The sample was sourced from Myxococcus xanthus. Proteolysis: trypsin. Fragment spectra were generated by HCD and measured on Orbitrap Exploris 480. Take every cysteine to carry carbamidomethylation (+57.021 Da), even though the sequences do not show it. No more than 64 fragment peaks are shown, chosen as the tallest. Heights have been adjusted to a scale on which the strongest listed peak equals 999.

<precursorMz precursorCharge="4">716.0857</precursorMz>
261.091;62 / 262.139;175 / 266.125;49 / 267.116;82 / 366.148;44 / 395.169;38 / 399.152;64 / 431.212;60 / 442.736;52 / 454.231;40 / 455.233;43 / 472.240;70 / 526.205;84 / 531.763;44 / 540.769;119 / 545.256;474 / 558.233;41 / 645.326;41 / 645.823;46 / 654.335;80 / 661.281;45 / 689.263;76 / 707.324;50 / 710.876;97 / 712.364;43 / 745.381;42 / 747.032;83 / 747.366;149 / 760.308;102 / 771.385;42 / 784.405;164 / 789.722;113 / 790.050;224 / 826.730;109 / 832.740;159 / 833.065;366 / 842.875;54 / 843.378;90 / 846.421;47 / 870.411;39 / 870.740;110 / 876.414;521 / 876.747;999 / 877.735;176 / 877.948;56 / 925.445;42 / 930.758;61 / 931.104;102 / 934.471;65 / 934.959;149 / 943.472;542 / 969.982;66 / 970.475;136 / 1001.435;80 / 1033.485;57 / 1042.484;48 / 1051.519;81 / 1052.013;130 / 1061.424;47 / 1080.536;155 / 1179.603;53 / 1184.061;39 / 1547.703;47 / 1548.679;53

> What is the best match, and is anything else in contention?
AYMEGAHYANGEFIQVHPTSIPGEDK [very strong]

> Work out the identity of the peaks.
{"262.139": "y2", "545.256": "y5", "745.381": "y7", "846.421": "y8", "943.472": "y9", "472.240": "y9++", "1080.536": "y10", "540.769": "y10++", "1179.603": "y11", "654.335": "y12++", "710.876": "y13++", "784.405": "y14++", "934.471": "y17++", "969.982": "y18++", "1051.519": "y19++", "747.032": "y20+++", "1184.061": "y22++", "789.722": "y22+++", "832.740": "y23+++", "876.414": "y24+++", "930.758": "y25+++", "366.148": "b3", "760.308": "b7", "531.763": "y10-H2O++", "645.326": "y12-H2O++", "645.823": "y12-NH3++", "261.091": "ME internal", "266.125": "GAH internal", "395.169": "EGAH internal", "399.152": "PGED internal", "747.366": "y20+++ M+1", "790.050": "y22+++ M+1", "876.747": "y24+++ M+1", "1052.013": "y19++ M+1"}

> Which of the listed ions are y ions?
y2, y5, y7, y8, y9, y10, y11, y12, y13, y14, y17, y18, y19, y20, y22, y23, y24 and y25.

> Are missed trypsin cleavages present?
No missed cleavages.